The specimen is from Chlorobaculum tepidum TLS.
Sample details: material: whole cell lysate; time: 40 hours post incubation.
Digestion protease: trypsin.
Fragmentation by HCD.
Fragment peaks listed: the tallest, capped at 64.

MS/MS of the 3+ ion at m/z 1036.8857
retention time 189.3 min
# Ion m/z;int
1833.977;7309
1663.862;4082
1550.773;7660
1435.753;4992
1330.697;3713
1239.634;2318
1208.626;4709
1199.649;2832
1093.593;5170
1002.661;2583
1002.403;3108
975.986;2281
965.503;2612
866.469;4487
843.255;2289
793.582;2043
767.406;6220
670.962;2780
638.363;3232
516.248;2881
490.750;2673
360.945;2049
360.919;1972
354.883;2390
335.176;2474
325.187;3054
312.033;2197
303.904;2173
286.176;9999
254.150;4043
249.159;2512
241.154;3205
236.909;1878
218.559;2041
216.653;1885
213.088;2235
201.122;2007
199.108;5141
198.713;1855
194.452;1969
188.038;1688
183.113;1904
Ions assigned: 638.363 [y5], 767.406 [y6], 866.469 [y7], 1093.593 [y9], 1208.626 [y10], 1435.753 [y12], 1550.773 [y13], 1663.862 [y14], 1833.977 [y16], 1330.697 [y24++], 286.176 [b3], 965.503 [y17-NH3++], 199.108 [int. PT], 516.248 [int. PTIGM[+15.9949]]
Proposed peptide: TAIYPTPTIGM[+15.9949]IGLLDNIDNLVESTFRK, 90%
Precursor mass error: +4.5 ppm
Matched intensity: 52%
Backbone bonds with an ion: 11 of 27
Source protein: Phosphoribosylformylglycinamidine synthase subunit PurL (purL, Q8KD17)
Residues: 553-580
Protein's organism: Chlorobaculum tepidum
Precursor neutral mass: 3107.635 Da